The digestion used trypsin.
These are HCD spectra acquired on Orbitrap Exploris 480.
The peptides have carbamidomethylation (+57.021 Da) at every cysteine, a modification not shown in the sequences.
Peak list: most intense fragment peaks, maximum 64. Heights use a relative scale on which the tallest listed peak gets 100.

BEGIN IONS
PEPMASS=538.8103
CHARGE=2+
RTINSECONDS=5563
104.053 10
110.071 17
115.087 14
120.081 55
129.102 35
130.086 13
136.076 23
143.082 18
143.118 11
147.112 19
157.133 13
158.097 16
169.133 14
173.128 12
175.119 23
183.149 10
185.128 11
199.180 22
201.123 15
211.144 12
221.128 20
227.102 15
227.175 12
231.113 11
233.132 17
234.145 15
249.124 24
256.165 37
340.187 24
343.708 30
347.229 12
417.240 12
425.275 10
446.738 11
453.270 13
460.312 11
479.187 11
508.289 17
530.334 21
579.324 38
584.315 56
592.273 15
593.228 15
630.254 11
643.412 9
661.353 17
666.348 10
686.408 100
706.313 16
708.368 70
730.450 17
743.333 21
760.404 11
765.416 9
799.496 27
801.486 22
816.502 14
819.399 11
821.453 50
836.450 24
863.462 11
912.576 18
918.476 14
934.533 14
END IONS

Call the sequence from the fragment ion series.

The precursor m/z of 538.8103 at charge 2+ translates to a neutral mass of 1075.606 Da.

y ladder (C-terminus first), start = water + proton (19.018):
y1 175.119: +156.101 = R
y? 508.289: +333.170 = an unassigned stretch
y? 579.324: +71.035 = A
y? 708.368: +129.044 = E
y? 821.453: +113.085 = L/I
y? 934.533: +113.080 = L/I
Gap between the last y ion and the whole peptide (MH+): 142.08 = a gap consistent with A + A

b ions: N-terminus first, starting mass one proton (1.007):
b2 143.082: +142.075 = a gap consistent with A + A
b3 256.165: +113.083 = L/I

Together the steps give <142.075>LLEA<333.170>R, with each open stretch written as its mass. Mass does not tell L from I, so L stands for either.

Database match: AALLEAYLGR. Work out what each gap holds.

The gap of 142.075 is AA, calculated 142.074.
The gap of 333.170 is YLG, calculated 333.169.
The whole peptide comes to 1075.603 Da, against 1075.606 measured.

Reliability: 0.99
Fragment annotation: [(115.09, "a2"), (136.08, "immonium Y"), (143.08, "b2"), (175.12, "y1"), (256.17, "b3"), (508.29, "y4"), (579.32, "y5"), (708.37, "y6"), (821.45, "y7"), (934.53, "y8")]